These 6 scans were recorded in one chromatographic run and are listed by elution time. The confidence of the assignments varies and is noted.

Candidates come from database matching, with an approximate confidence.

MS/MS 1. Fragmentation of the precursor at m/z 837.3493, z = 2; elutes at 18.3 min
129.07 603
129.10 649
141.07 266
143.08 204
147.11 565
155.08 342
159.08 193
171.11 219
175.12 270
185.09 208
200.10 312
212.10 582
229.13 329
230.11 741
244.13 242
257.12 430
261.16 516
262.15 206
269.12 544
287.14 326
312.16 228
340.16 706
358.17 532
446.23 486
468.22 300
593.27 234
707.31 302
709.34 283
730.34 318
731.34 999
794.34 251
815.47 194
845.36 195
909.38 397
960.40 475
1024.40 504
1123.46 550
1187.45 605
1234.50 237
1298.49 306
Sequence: unknown

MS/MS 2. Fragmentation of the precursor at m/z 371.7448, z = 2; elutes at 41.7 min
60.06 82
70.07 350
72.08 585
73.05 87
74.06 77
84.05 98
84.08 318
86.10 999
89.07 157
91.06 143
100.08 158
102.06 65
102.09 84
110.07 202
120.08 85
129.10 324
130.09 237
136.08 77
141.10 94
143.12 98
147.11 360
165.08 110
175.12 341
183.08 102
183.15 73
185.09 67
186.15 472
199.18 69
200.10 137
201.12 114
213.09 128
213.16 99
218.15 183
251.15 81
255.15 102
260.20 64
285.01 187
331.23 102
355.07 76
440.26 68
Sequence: unknown

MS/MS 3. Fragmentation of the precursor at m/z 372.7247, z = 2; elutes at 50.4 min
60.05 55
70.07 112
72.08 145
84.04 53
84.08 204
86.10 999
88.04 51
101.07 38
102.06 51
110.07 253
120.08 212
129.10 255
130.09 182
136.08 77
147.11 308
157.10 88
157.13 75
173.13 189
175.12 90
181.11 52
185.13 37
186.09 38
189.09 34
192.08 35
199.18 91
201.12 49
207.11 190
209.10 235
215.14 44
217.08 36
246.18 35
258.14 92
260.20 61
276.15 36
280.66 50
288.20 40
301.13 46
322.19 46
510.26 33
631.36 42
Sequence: unknown

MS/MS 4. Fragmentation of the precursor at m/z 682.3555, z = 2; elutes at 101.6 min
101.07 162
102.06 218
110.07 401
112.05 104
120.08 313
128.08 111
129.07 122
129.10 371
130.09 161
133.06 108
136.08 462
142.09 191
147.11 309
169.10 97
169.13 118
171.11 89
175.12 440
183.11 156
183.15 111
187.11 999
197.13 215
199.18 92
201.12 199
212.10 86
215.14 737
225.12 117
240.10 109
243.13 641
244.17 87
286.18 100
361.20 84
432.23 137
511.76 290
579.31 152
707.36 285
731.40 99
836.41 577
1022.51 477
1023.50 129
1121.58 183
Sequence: unassigned

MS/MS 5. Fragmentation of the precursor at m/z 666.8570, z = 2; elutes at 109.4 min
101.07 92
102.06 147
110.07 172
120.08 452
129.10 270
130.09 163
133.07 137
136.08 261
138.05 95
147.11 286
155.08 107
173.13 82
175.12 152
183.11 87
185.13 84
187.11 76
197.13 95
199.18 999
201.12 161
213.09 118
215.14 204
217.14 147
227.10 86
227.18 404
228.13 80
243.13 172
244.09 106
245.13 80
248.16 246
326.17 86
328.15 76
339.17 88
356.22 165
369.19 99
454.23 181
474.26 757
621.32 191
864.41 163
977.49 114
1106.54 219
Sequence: IIELNEFPETK
Reliability: 0.99
Lower-ranked matches: none
Mass error: +1.6 ppm
Explained intensity: 70%
Bond coverage: 7 of 10
Source protein: Domain of unknown function WSN domain-containing protein (CELE_H20J04.1, Q9N5L7)
Position in protein: 157-167
Ion assignments: 147.11: y1+, 248.16: y2+, 474.26: y4+, 621.32: y5+, 864.41: y7+, 977.49: y8+, 1106.54: y9+, 227.18: b2+, 356.22: b3+, 129.10: y1-H2O+, 130.09: y1-NH3+, 199.18: a2+, 215.14: internal IE-CO, 227.10: internal PE, 228.13: internal LN, 243.13: internal IE, 244.09: internal NE, 245.13: internal FP, 328.15: internal PET, 102.06: E immonium, 120.08: F immonium

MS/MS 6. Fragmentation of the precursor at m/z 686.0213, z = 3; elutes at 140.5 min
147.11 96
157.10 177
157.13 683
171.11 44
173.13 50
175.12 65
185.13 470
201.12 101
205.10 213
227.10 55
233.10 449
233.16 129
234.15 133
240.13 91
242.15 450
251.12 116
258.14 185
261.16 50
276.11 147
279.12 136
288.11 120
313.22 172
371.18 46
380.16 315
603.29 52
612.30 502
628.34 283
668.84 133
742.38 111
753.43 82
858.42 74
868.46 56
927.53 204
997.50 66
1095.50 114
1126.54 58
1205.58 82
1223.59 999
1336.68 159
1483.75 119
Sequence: none found

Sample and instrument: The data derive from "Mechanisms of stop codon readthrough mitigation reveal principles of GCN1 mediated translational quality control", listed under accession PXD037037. Species listed for the study: Caenorhabditis elegans and Homo sapiens. Cleavage enzyme: trypsin. Spectra were acquired by HCD fragmentation; the instrument was Q Exactive HF.